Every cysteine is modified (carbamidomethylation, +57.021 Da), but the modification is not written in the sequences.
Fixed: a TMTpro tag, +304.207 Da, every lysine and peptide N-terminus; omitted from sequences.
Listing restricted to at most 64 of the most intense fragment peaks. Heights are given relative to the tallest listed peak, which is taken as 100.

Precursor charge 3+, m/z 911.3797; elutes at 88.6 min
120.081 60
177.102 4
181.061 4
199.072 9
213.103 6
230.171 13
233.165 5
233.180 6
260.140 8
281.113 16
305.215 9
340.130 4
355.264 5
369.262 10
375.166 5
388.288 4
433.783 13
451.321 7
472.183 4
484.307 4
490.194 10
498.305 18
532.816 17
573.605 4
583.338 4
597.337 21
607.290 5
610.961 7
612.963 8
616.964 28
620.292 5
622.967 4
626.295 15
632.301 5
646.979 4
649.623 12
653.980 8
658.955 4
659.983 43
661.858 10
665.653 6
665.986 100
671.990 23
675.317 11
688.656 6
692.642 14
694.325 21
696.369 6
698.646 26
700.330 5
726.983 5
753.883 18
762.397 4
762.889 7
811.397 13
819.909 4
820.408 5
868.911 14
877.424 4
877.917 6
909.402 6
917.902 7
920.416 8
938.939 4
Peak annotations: 281.113 y2 +FD, 369.262 b1++ +K, 433.783 b2++ +E, 498.305 b3++ +E, 532.816 b4-H3PO4++, 597.337 b5-H3PO4++, 661.858 b6-H3PO4++, 120.081 imm F, 305.215 cleaved tag
Sequence: KEES[Phospho]EES[Phospho]EDDMGFGLFD (very likely)
PTMs: phosphorylation on S4 and phosphorylation on S7
Molecular formula: C98[13C]14H170N20[15N]4O48P2S
Monoisotopic mass: 2731.1146 Da
Mass error: +1.0 ppm
Bond coverage: 4 of 16
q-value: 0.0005
From protein: Large ribosomal subunit protein P1 (Rplp1, P47955)
Position in protein: 98-114
Observed mass: 2731.117 Da

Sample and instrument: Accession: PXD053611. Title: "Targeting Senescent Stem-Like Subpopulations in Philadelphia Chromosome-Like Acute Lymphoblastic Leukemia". Source species: Mus musculus. Recorded for this sample: run type: fraction series; material: leukemia cells from xenograft; health: CRLF2-rearranged Ph-like B-cell acute lymphoblastic leukemia; treatment: ruxolitinib in vivo; extract: TiO2 phosphopeptide enrichment; mixed channels: ruxolitinib 0, 3, 7, 28, 56 days in two xenograft models; fraction: 8. Enzyme: trypsin. Acquisition: HCD on Q Exactive HF.